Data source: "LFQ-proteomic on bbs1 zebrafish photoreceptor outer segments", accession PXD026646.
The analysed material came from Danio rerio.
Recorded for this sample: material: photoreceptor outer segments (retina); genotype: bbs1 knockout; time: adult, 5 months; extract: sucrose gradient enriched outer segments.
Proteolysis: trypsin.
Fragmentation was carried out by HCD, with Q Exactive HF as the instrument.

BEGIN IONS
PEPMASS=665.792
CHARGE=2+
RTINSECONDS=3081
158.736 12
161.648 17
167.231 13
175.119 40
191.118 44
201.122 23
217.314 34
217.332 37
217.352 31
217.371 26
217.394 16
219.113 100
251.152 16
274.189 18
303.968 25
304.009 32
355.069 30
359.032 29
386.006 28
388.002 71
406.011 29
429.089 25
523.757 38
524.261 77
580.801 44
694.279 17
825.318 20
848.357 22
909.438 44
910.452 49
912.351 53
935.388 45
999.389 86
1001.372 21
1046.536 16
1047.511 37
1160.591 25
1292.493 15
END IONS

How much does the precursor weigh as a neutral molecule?
Computed: 1329.569 Da. Method: (m/z − 1.00728) × 2.

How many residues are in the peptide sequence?
Residue count: 11.

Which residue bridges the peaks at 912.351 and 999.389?
Here the gap is 87.038, a match for serine (S) with its residue mass of 87.032.

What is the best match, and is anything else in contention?
FALSSMDM(ox)EQR - 0.95

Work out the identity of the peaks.
219.113 -> b2; 999.389 -> y8; 912.351 -> y7; 935.388 -> y8-CH4SO; 191.118 -> a2; 175.119 -> y1; 848.357 -> y7-CH4SO; 825.318 -> y6; 694.279 -> y5

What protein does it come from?
glutaminase (glsa, Q1LWI2), residues 495 to 505.